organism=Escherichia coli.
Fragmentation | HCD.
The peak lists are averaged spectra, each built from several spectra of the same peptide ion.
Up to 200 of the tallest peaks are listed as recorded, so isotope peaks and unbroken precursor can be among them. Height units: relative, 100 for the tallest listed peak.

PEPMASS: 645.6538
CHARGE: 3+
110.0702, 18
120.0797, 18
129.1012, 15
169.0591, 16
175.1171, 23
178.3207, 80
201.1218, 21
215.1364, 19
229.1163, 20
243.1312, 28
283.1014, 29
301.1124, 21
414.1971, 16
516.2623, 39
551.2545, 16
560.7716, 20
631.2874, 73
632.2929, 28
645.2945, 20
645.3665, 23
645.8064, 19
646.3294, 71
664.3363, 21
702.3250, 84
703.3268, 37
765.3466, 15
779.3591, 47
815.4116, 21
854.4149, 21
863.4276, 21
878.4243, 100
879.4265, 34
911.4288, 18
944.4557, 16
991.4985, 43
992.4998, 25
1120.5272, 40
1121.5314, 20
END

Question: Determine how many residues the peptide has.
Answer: It has 17 residues.

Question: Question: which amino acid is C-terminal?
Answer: Arginine, R.

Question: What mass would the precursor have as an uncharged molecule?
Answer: It is 1933.940 Da, since (m/z − 1.00728) × 3 gives that value.

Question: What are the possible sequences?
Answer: IDNAIHQAQELAN[Deamidated]GFHR
Estimated confidence: 99%

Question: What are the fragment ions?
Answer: y1 = 175.1171, y4 = 516.2623, y5 = 631.2874, y6 = 702.3250, y7 = 815.4116, y8 = 944.4557, y16 2+ = 911.4288, b2 = 229.1163, b4 = 414.1971, b6 = 664.3363, b8 = 863.4276, b9 = 991.4985, b10 = 1120.5272, b10 2+ = 560.7716, a2 = 201.1218, EL-CO internal = 215.1364, EL internal = 243.1312, DNA internal = 301.1124, Imm-H = 110.0702, Imm-F = 120.0797, y5 13C = 632.2929, y6 13C = 703.3268, b9 13C = 992.4998, b10 13C = 1121.5314

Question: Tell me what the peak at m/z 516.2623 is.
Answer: At m/z 516.2623 the ion is y4, which denotes the last 4 residues (GFHR), charge 1+.

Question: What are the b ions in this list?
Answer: b2, b4, b6, b8, b9 and b10.